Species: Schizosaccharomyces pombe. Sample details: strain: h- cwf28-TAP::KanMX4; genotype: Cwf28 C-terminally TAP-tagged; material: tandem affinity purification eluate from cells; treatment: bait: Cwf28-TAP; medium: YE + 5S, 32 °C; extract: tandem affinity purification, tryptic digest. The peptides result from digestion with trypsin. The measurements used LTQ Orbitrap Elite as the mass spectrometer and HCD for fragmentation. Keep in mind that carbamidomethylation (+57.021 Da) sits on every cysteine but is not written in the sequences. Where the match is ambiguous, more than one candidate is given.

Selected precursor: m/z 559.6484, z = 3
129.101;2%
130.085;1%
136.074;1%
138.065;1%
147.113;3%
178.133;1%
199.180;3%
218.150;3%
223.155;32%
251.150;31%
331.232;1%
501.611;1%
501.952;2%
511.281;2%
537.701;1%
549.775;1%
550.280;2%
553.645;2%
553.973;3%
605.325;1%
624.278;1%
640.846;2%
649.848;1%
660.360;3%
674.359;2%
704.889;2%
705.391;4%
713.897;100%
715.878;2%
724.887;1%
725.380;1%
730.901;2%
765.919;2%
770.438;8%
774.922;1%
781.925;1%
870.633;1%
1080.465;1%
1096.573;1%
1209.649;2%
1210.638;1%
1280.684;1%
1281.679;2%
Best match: HIPVREEEKVELAK
Confidence: 0.90
Elemental formula: C74H125N21O23; Explained intensity: 81%; Source protein: Pre-mRNA-splicing factor brr2 (brr2, Q9UT24); Position in protein: 1064-1077; Protein's organism: Schizosaccharomyces pombe
Assigned peaks:
129.101 → y1-H2O
130.085 → y1-NH3
147.113 → y1
218.150 → y2
223.155 → a2
251.150 → b2
331.232 → y3
553.645 → precursor-H2O³⁺
553.973 → precursor-NH3³⁺
704.889 → y12-H2O²⁺
705.391 → y12-NH3²⁺
713.897 → y12²⁺
765.919 → b13²⁺
770.438 → y13²⁺